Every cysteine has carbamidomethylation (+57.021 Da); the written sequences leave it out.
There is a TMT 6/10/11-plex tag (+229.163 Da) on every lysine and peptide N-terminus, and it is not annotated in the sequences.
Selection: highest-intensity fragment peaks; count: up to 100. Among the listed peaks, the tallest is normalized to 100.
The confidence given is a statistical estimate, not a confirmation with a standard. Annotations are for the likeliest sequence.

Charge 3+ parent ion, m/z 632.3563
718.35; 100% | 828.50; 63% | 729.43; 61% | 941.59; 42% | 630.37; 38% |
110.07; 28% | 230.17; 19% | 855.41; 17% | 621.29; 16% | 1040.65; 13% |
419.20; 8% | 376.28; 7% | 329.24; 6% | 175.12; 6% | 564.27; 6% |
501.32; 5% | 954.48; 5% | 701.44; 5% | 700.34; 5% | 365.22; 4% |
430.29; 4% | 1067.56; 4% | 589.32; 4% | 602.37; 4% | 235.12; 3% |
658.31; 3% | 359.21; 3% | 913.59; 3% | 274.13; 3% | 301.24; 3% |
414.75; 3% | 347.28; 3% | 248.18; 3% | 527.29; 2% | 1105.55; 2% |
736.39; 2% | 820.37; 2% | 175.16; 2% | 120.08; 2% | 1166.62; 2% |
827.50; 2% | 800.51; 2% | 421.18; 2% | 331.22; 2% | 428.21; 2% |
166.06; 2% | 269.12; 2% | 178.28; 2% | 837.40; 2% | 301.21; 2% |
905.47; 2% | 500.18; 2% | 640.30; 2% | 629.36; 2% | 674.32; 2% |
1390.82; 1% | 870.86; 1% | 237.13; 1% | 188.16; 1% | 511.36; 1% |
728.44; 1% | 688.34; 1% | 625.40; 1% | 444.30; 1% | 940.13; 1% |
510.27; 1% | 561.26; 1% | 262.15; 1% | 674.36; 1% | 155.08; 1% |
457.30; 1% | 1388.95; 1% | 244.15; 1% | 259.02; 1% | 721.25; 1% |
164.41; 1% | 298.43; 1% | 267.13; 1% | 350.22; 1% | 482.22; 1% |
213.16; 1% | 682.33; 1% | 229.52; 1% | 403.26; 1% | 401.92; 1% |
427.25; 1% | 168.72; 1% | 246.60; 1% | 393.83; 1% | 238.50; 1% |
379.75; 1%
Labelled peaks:
175.12 → y1
262.15 → y2
564.27 → y6
621.29 → y7
718.35 → y8
855.41 → y9
428.21 → y9^2
954.48 → y10
1067.56 → y11
1166.62 → y12
329.24 → b1
430.29 → b2
501.32 → b3
630.37 → b4
729.43 → b5
828.50 → b6
941.59 → b7
1040.65 → b8
274.13 → y6-17^2
700.34 → y8-18
837.40 → y9-18
419.20 → y9-18^2
301.24 → a1
602.37 → a4
701.44 → a5
800.51 → a6
913.59 → a7
155.08 → PG internal
213.16 → VL internal
235.12 → HP internal
237.13 → VH internal
269.12 → PGGG internal
350.22 → LVH internal
110.07 → imm(H)
230.17 → tag ion
Rank 1: VTAEVVLVHPGGGSTSR
Confidence in the match: 99%
Precursor error: -0.2 ppm | Intensity explained: 83% | Cleavages seen: 13 of 16 | Organism: Mus musculus

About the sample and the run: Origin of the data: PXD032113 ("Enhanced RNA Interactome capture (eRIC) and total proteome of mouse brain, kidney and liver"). This one is from Mus musculus. enzyme=trypsin. Mass spectrometer used: Orbitrap Fusion Lumos.